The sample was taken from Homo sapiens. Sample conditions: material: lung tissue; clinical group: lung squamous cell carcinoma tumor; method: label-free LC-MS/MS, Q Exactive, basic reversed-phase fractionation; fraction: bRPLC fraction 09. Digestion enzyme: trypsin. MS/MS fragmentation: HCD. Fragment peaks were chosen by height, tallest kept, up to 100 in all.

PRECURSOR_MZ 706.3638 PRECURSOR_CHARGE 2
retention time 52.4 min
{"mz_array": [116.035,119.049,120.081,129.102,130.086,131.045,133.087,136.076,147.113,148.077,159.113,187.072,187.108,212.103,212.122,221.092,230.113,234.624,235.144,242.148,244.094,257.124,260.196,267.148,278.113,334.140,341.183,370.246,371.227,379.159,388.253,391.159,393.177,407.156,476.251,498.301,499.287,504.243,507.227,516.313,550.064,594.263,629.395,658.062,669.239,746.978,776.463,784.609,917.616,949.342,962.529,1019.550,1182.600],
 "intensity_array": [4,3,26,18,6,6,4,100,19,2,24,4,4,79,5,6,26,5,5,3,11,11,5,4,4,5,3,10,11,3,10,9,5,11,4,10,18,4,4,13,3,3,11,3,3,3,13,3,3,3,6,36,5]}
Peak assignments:
147.113 → y1 +K
260.196 → y2 +L
388.253 → y3 +Q
516.313 → y4 +Q
629.395 → y5 +I
776.463 → y6 +F
962.529 → y8 +GE
1019.550 → y9 +G
1182.600 → y10 +Y
131.045 → b1 +[+43.0058]-S
230.113 → b2 +V
393.177 → b3 +Y
507.227 → b5 +GG
129.102 → y1-18
130.086 → y1-17
370.246 → y3-18
371.227 → y3-17
498.301 → y4-18
499.287 → y4-17
212.103 → b2-18
187.072 → internal GE
221.092 → internal YG
242.148 → internal IQ
244.094 → internal GGE
257.124 → internal QQ
278.113 → internal YGG
334.140 → internal GEF
391.159 → internal GGEF
407.156 → internal YGGE
120.081 → Imm-F
136.076 → Imm-Y
Proposed peptide: [+43.0058]-SVYGGEFIQQLK (confidence 0.99)
Mods: carbamylation on the N-terminus
Precursor error: -0.9 ppm
Matched intensity: 84%
Bonds covered: 11 of 11
From protein: Regulation of nuclear pre-mRNA domain-containing protein 1B (RPRD1B, Q9NQG5)
Residues: 115-126
Protein's organism: Homo sapiens
Measured neutral mass: 1410.713 Da
Residues the ladder does not order: none